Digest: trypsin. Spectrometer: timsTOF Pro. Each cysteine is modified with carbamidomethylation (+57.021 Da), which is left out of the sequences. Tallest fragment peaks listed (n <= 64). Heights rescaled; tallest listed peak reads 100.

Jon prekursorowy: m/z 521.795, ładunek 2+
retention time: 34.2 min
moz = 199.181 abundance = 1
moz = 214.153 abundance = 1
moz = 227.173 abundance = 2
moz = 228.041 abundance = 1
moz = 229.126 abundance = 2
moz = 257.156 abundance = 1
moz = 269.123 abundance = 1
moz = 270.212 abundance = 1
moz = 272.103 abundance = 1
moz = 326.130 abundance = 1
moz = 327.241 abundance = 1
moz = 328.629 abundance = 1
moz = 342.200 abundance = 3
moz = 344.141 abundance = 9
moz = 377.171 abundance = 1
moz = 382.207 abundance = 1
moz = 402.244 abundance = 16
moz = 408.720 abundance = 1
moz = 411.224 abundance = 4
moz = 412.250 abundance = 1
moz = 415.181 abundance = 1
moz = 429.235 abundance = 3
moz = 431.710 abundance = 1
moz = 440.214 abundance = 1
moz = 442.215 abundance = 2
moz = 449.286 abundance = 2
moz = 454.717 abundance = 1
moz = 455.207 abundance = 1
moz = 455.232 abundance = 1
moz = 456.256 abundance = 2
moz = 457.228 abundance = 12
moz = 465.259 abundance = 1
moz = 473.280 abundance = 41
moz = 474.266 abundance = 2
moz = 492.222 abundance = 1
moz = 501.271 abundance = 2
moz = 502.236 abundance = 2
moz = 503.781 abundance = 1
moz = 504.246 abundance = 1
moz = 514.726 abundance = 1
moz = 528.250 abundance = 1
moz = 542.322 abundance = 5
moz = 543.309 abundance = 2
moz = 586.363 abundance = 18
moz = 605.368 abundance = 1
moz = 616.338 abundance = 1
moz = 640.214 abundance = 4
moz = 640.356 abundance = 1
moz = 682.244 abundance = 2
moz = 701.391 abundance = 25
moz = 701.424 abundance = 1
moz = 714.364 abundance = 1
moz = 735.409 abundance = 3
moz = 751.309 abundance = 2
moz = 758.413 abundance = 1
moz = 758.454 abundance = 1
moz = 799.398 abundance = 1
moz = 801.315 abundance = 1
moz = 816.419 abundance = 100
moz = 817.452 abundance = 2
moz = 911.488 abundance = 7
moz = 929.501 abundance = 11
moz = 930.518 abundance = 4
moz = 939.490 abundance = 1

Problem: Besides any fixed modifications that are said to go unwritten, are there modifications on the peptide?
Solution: Negative.

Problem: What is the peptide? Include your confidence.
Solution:
* LLDDLAGAVR [0.99]

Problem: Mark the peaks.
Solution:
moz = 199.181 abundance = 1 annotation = a2
moz = 214.153 abundance = 1 annotation = unknown
moz = 227.173 abundance = 2 annotation = b2
moz = 228.041 abundance = 1 annotation = unknown
moz = 229.126 abundance = 2 annotation = unknown
moz = 257.156 abundance = 1 annotation = y2-NH3
moz = 269.123 abundance = 1 annotation = unknown
moz = 270.212 abundance = 1 annotation = unknown
moz = 272.103 abundance = 1 annotation = unknown
moz = 326.130 abundance = 1 annotation = unknown
moz = 327.241 abundance = 1 annotation = unknown
moz = 328.629 abundance = 1 annotation = unknown
moz = 342.200 abundance = 3 annotation = b3
moz = 344.141 abundance = 9 annotation = LDD internal
moz = 377.171 abundance = 1 annotation = unknown
moz = 382.207 abundance = 1 annotation = unknown
moz = 402.244 abundance = 16 annotation = y4
moz = 408.720 abundance = 1 annotation = unknown
moz = 411.224 abundance = 4 annotation = unknown
moz = 412.250 abundance = 1 annotation = unknown
moz = 415.181 abundance = 1 annotation = DDLA internal
moz = 429.235 abundance = 3 annotation = a4
moz = 431.710 abundance = 1 annotation = unknown
moz = 440.214 abundance = 1 annotation = unknown
moz = 442.215 abundance = 2 annotation = unknown
moz = 449.286 abundance = 2 annotation = unknown
moz = 454.717 abundance = 1 annotation = unknown
moz = 455.207 abundance = 1 annotation = unknown
moz = 455.232 abundance = 1 annotation = unknown
moz = 456.256 abundance = 2 annotation = y5-NH3
moz = 457.228 abundance = 12 annotation = b4
moz = 465.259 abundance = 1 annotation = y9^2
moz = 473.280 abundance = 41 annotation = y5
moz = 474.266 abundance = 2 annotation = unknown
moz = 492.222 abundance = 1 annotation = unknown
moz = 501.271 abundance = 2 annotation = unknown
moz = 502.236 abundance = 2 annotation = unknown
moz = 503.781 abundance = 1 annotation = unknown
moz = 504.246 abundance = 1 annotation = unknown
moz = 514.726 abundance = 1 annotation = unknown
moz = 528.250 abundance = 1 annotation = unknown
moz = 542.322 abundance = 5 annotation = unknown
moz = 543.309 abundance = 2 annotation = unknown
moz = 586.363 abundance = 18 annotation = y6
moz = 605.368 abundance = 1 annotation = unknown
moz = 616.338 abundance = 1 annotation = unknown
moz = 640.214 abundance = 4 annotation = unknown
moz = 640.356 abundance = 1 annotation = unknown
moz = 682.244 abundance = 2 annotation = unknown
moz = 701.391 abundance = 25 annotation = y7
moz = 701.424 abundance = 1 annotation = unknown
moz = 714.364 abundance = 1 annotation = unknown
moz = 735.409 abundance = 3 annotation = unknown
moz = 751.309 abundance = 2 annotation = unknown
moz = 758.413 abundance = 1 annotation = unknown
moz = 758.454 abundance = 1 annotation = unknown
moz = 799.398 abundance = 1 annotation = y8-NH3
moz = 801.315 abundance = 1 annotation = unknown
moz = 816.419 abundance = 100 annotation = y8
moz = 817.452 abundance = 2 annotation = unknown
moz = 911.488 abundance = 7 annotation = y9-H2O
moz = 929.501 abundance = 11 annotation = y9
moz = 930.518 abundance = 4 annotation = unknown
moz = 939.490 abundance = 1 annotation = unknown